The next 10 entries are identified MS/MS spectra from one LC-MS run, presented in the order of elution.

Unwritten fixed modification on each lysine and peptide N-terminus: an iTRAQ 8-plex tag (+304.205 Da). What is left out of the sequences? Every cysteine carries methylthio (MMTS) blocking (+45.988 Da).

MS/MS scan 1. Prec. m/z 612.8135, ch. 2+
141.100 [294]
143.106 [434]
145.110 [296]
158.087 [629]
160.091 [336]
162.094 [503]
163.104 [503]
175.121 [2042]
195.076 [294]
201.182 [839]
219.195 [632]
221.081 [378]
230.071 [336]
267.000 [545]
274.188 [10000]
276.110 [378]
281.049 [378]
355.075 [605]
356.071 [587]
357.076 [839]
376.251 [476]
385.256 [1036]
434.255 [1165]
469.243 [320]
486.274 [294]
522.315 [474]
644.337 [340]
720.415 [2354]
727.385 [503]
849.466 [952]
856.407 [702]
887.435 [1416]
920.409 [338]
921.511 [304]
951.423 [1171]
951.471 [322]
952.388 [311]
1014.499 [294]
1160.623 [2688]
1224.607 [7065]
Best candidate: EM(ox)GTPDVR
Assignment confidence: 99%
Explained peaks:
141.100 [294] ?
143.106 [434] ?
145.110 [296] ?
158.087 [629] ?
160.091 [336] ?
162.094 [503] ?
163.104 [503] ?
175.121 [2042] y1
195.076 [294] ?
201.182 [839] ?
219.195 [632] ?
221.081 [378] ?
230.071 [336] ?
267.000 [545] ?
274.188 [10000] y2
276.110 [378] ?
281.049 [378] ?
355.075 [605] ?
356.071 [587] ?
357.076 [839] ?
376.251 [476] ?
385.256 [1036] ?
434.255 [1165] b1
469.243 [320] y4-NH3
486.274 [294] y4
522.315 [474] ?
644.337 [340] y6
720.415 [2354] ?
727.385 [503] ?
849.466 [952] ?
856.407 [702] ?
887.435 [1416] ?
920.409 [338] ?
921.511 [304] ?
951.423 [1171] b6
951.471 [322] ?
952.388 [311] ?
1014.499 [294] ?
1160.623 [2688] ?
1224.607 [7065] ?

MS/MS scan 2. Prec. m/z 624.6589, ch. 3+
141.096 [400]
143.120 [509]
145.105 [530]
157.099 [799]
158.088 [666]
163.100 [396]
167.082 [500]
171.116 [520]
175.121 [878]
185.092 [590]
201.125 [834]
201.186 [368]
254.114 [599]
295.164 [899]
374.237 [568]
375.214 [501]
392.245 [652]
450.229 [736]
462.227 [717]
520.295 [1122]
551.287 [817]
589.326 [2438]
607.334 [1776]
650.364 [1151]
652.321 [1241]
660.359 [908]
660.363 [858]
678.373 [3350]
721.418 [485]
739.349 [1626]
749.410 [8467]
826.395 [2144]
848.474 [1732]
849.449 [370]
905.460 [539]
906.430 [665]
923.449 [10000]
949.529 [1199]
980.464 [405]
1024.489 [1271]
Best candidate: SQSAAVTPSSTTSSTR
Assignment confidence: 99%
Explained peaks:
141.096 [400] ?
143.120 [509] ?
145.105 [530] ?
157.099 [799] internal PS-CO
158.088 [666] ?
163.100 [396] ?
167.082 [500] internal PS-H2O
171.116 [520] ?
175.121 [878] y1
185.092 [590] internal PS
201.125 [834] internal VT
201.186 [368] ?
254.114 [599] ?
295.164 [899] ?
374.237 [568] ?
375.214 [501] ?
392.245 [652] b1
450.229 [736] y4
462.227 [717] y9²⁺
520.295 [1122] b2
551.287 [817] y5
589.326 [2438] b3-H2O
607.334 [1776] b3
650.364 [1151] ?
652.321 [1241] y6
660.359 [908] ?
660.363 [858] b4-H2O
678.373 [3350] b4
721.418 [485] a5
739.349 [1626] y7
749.410 [8467] b5
826.395 [2144] y8
848.474 [1732] b6
849.449 [370] ?
905.460 [539] ?
906.430 [665] y9-NH3
923.449 [10000] y9
949.529 [1199] b7
980.464 [405] ?
1024.489 [1271] y10

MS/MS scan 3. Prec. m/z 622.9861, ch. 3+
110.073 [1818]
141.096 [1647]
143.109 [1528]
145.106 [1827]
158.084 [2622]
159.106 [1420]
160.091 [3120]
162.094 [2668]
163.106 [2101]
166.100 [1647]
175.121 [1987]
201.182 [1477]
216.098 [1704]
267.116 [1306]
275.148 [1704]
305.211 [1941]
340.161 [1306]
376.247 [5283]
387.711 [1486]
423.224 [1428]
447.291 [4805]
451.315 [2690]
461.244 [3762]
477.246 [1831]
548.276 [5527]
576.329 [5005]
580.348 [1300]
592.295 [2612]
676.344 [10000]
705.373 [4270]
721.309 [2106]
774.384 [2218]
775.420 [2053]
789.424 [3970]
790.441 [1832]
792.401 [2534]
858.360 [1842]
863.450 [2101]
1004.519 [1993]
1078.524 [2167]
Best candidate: AAEESASQIQSSAQR
Assignment confidence: 99%
Explained peaks:
110.073 [1818] ?
141.096 [1647] ?
143.109 [1528] ?
145.106 [1827] ?
158.084 [2622] ?
159.106 [1420] ?
160.091 [3120] ?
162.094 [2668] ?
163.106 [2101] ?
166.100 [1647] ?
175.121 [1987] y1
201.182 [1477] ?
216.098 [1704] internal SQ
267.116 [1306] ?
275.148 [1704] ?
305.211 [1941] tag ion
340.161 [1306] ?
376.247 [5283] b1
387.711 [1486] ?
423.224 [1428] ?
447.291 [4805] b2
451.315 [2690] ?
461.244 [3762] y4
477.246 [1831] ?
548.276 [5527] y5
576.329 [5005] b3
580.348 [1300] ?
592.295 [2612] ?
676.344 [10000] y6
705.373 [4270] b4
721.309 [2106] ?
774.384 [2218] b5-H2O
775.420 [2053] ?
789.424 [3970] y7
790.441 [1832] ?
792.401 [2534] b5
858.360 [1842] ?
863.450 [2101] b6
1004.519 [1993] y9
1078.524 [2167] b8

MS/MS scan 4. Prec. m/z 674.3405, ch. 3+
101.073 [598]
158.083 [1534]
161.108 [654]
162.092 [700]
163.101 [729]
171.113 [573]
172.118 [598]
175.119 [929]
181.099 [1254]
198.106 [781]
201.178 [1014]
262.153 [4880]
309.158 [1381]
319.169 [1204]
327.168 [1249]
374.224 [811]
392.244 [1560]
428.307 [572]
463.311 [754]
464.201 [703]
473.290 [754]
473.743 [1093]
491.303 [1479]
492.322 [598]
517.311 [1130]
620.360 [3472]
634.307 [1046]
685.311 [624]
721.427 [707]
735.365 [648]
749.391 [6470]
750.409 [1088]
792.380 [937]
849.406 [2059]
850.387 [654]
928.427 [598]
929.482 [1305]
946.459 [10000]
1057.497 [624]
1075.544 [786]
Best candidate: SVEEPTQPGGTGLSDSR
Assignment confidence: 99%
Explained peaks:
101.073 [598] ?
158.083 [1534] ?
161.108 [654] ?
162.092 [700] ?
163.101 [729] ?
171.113 [573] internal GL
172.118 [598] ?
175.119 [929] y1
181.099 [1254] ?
198.106 [781] ?
201.178 [1014] ?
262.153 [4880] y2
309.158 [1381] ?
319.169 [1204] ?
327.168 [1249] internal PTQ
374.224 [811] ?
392.244 [1560] b1
428.307 [572] ?
463.311 [754] a2
464.201 [703] ?
473.290 [754] ?
473.743 [1093] ?
491.303 [1479] ?
492.322 [598] ?
517.311 [1130] ?
620.360 [3472] b3
634.307 [1046] y6
685.311 [624] ?
721.427 [707] ?
735.365 [648] y7
749.391 [6470] b4
750.409 [1088] ?
792.380 [937] y8
849.406 [2059] y9
850.387 [654] ?
928.427 [598] ?
929.482 [1305] b6-H2O
946.459 [10000] y10
1057.497 [624] y11-NH3
1075.544 [786] b7

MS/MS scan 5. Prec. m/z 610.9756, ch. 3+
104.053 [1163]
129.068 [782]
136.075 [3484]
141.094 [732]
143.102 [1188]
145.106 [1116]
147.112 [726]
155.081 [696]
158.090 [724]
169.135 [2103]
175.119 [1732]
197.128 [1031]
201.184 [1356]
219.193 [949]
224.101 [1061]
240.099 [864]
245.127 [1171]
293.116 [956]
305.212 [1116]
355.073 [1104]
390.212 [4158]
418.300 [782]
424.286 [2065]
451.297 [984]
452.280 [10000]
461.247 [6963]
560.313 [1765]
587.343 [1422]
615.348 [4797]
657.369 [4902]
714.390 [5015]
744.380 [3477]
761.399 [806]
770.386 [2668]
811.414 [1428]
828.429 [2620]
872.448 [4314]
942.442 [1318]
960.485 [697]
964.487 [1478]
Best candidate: FYEQMNGPVAGASR
Assignment confidence: 99%
Explained peaks:
104.053 [1163] Imm-M
129.068 [782] internal AG
136.075 [3484] Imm-Y
141.094 [732] ?
143.102 [1188] ?
145.106 [1116] ?
147.112 [726] ?
155.081 [696] internal GP
158.090 [724] y1-NH3
169.135 [2103] internal PV-CO
175.119 [1732] y1
197.128 [1031] internal PV
201.184 [1356] ?
219.193 [949] ?
224.101 [1061] ?
240.099 [864] ?
245.127 [1171] y2-NH3
293.116 [956] internal YE
305.212 [1116] tag ion
355.073 [1104] ?
390.212 [4158] y4
418.300 [782] ?
424.286 [2065] a1
451.297 [984] ?
452.280 [10000] b1
461.247 [6963] y5
560.313 [1765] y6
587.343 [1422] a2
615.348 [4797] b2
657.369 [4902] y7
714.390 [5015] y8
744.380 [3477] b3
761.399 [806] ?
770.386 [2668] ?
811.414 [1428] y9-NH3
828.429 [2620] y9
872.448 [4314] b4
942.442 [1318] y10-NH3
960.485 [697] ?
964.487 [1478] ?

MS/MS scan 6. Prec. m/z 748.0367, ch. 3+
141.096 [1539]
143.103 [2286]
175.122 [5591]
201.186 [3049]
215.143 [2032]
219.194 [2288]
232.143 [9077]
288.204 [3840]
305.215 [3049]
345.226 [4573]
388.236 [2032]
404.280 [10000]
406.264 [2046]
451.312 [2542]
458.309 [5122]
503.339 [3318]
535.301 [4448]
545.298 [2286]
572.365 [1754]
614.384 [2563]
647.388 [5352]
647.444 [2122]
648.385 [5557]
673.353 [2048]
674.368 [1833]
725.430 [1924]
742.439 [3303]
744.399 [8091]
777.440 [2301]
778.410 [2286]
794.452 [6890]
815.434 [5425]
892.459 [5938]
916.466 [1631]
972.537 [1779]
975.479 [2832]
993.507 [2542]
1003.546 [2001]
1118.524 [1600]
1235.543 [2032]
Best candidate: VVSGM(ox)VNCNDDQGVLLGR
Assignment confidence: 90%
Explained peaks:
141.096 [1539] ?
143.103 [2286] ?
175.122 [5591] ?
201.186 [3049] ?
215.143 [2032] ?
219.194 [2288] ?
232.143 [9077] y2
288.204 [3840] ?
305.215 [3049] tag ion
345.226 [4573] y3
388.236 [2032] ?
404.280 [10000] b1
406.264 [2046] ?
451.312 [2542] ?
458.309 [5122] y4
503.339 [3318] ?
535.301 [4448] ?
545.298 [2286] ?
572.365 [1754] b3-H2O
614.384 [2563] ?
647.388 [5352] ?
647.444 [2122] ?
648.385 [5557] ?
673.353 [2048] ?
674.368 [1833] ?
725.430 [1924] y7-NH3
742.439 [3303] ?
744.399 [8091] ?
777.440 [2301] ?
778.410 [2286] ?
794.452 [6890] b5
815.434 [5425] ?
892.459 [5938] ?
916.466 [1631] ?
972.537 [1779] ?
975.479 [2832] ?
993.507 [2542] ?
1003.546 [2001] ?
1118.524 [1600] ?
1235.543 [2032] y11

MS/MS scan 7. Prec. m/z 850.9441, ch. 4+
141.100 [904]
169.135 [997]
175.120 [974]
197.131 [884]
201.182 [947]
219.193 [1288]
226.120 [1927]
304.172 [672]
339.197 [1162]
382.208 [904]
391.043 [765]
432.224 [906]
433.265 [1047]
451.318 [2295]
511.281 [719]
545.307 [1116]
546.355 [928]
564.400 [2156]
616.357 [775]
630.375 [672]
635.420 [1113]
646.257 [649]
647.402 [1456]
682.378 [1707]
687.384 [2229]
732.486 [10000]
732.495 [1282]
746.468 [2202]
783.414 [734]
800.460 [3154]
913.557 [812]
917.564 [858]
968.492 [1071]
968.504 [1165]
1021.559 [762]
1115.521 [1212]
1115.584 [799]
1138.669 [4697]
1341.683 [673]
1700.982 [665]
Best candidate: TEFTQGM(ox)ILPTM(ox)NGESVDPVGQPALK
Assignment confidence: 90%
Explained peaks:
141.100 [904] ?
169.135 [997] ?
175.120 [974] ?
197.131 [884] ?
201.182 [947] ?
219.193 [1288] ?
226.120 [1927] ?
304.172 [672] ?
339.197 [1162] ?
382.208 [904] internal PVGQ
391.043 [765] ?
432.224 [906] ?
433.265 [1047] ?
451.318 [2295] y1
511.281 [719] ?
545.307 [1116] ?
546.355 [928] ?
564.400 [2156] y2
616.357 [775] ?
630.375 [672] ?
635.420 [1113] ?
646.257 [649] ?
647.402 [1456] ?
682.378 [1707] b3
687.384 [2229] ?
732.486 [10000] ?
732.495 [1282] y4
746.468 [2202] ?
783.414 [734] b4
800.460 [3154] ?
913.557 [812] ?
917.564 [858] y6
968.492 [1071] ?
968.504 [1165] b6
1021.559 [762] ?
1115.521 [1212] b7
1115.584 [799] ?
1138.669 [4697] ?
1341.683 [673] b9
1700.982 [665] ?
Likely also present: QLTVQM(ox)M(ox)QNPQILAALQER (3+), giving y1 175.120, b2 546.355, b3 647.402, b4 746.468, y7 800.460, b6 1021.559

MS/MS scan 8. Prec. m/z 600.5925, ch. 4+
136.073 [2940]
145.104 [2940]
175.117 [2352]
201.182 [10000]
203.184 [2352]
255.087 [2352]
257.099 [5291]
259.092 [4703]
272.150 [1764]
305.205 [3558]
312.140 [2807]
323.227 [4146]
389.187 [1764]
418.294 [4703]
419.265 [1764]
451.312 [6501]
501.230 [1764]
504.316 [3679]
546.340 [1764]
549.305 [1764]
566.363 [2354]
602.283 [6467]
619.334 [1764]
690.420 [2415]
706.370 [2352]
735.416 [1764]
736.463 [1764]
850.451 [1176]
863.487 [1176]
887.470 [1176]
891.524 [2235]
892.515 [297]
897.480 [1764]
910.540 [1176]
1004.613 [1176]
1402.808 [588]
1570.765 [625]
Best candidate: ISTEVGITNVDLSTVDK
Assignment confidence: 90%
Explained peaks:
136.073 [2940] ?
145.104 [2940] ?
175.117 [2352] ?
201.182 [10000] ?
203.184 [2352] ?
255.087 [2352] ?
257.099 [5291] ?
259.092 [4703] ?
272.150 [1764] ?
305.205 [3558] ?
312.140 [2807] ?
323.227 [4146] ?
389.187 [1764] ?
418.294 [4703] b1
419.265 [1764] ?
451.312 [6501] y1
501.230 [1764] ?
504.316 [3679] ?
546.340 [1764] ?
549.305 [1764] y2-NH3
566.363 [2354] ?
602.283 [6467] ?
619.334 [1764] ?
690.420 [2415] ?
706.370 [2352] ?
735.416 [1764] b4
736.463 [1764] ?
850.451 [1176] ?
863.487 [1176] ?
887.470 [1176] ?
891.524 [2235] b6
892.515 [297] ?
897.480 [1764] y14²⁺
910.540 [1176] ?
1004.613 [1176] b7
1402.808 [588] ?
1570.765 [625] ?

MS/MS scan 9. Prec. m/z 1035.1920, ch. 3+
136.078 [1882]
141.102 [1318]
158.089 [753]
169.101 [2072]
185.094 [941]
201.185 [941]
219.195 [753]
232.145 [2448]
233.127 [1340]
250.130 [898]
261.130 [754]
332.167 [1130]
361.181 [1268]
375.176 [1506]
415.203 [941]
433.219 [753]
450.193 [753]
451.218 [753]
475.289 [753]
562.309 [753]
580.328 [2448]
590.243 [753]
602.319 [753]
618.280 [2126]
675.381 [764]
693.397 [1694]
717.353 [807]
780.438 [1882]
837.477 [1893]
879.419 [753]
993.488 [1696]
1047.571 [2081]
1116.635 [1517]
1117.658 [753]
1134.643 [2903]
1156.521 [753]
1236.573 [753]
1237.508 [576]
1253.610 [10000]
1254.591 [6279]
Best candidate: TSSISGPLSPAYTGQVPYNYNQLEGR
Assignment confidence: 90%
Explained peaks:
136.078 [1882] Imm-Y
141.102 [1318] ?
158.089 [753] ?
169.101 [2072] ?
185.094 [941] ?
201.185 [941] ?
219.195 [753] ?
232.145 [2448] ?
233.127 [1340] ?
250.130 [898] ?
261.130 [754] ?
332.167 [1130] ?
361.181 [1268] y3
375.176 [1506] ?
415.203 [941] ?
433.219 [753] ?
450.193 [753] ?
451.218 [753] ?
475.289 [753] b2-H2O
562.309 [753] b3-H2O
580.328 [2448] b3
590.243 [753] ?
602.319 [753] y5
618.280 [2126] ?
675.381 [764] ?
693.397 [1694] b4
717.353 [807] ?
780.438 [1882] b5
837.477 [1893] b6
879.419 [753] y7
993.488 [1696] y8
1047.571 [2081] ?
1116.635 [1517] b9-H2O
1117.658 [753] ?
1134.643 [2903] b9
1156.521 [753] y9
1236.573 [753] y10-NH3
1237.508 [576] ?
1253.610 [10000] y10
1254.591 [6279] ?

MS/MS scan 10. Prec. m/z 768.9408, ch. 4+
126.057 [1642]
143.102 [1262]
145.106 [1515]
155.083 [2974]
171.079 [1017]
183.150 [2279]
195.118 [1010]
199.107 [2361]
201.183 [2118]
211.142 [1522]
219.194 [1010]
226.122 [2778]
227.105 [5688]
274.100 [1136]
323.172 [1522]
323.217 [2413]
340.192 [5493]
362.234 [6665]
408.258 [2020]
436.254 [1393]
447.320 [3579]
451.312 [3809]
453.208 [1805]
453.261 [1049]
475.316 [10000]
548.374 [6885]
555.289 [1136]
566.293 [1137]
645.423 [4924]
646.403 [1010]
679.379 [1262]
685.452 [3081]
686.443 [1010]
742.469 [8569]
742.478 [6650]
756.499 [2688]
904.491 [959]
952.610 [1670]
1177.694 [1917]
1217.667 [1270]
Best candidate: GIPLATGDTSPEPELLPGAPLPPPK
Assignment confidence: 90%
Explained peaks:
126.057 [1642] ?
143.102 [1262] ?
145.106 [1515] ?
155.083 [2974] internal PG
171.079 [1017] ?
183.150 [2279] internal IP-CO
195.118 [1010] ?
199.107 [2361] ?
201.183 [2118] ?
211.142 [1522] internal IP
219.194 [1010] ?
226.122 [2778] ?
227.105 [5688] ?
274.100 [1136] ?
323.172 [1522] internal PGAP
323.217 [2413] y3²⁺
340.192 [5493] ?
362.234 [6665] b1
408.258 [2020] ?
436.254 [1393] internal PGAPL
447.320 [3579] a2
451.312 [3809] y1
453.208 [1805] ?
453.261 [1049] ?
475.316 [10000] b2
548.374 [6885] y2
555.289 [1136] ?
566.293 [1137] ?
645.423 [4924] y3
646.403 [1010] ?
679.379 [1262] ?
685.452 [3081] b4
686.443 [1010] ?
742.469 [8569] ?
742.478 [6650] y4
756.499 [2688] b5
904.491 [959] ?
952.610 [1670] y6
1177.694 [1917] ?
1217.667 [1270] b10

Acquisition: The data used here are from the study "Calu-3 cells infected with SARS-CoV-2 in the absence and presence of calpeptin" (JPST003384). Species sampled: Homo sapiens. Cell lysate proteins digested and fractionated (apparently cation exchange, CEX fractions); 85 min LC gradient on a TripleTOF 5600. Sample details: strain: Calu-3; material: cells. Proteolysis: trypsin. The instrument used was TripleTOF 5600.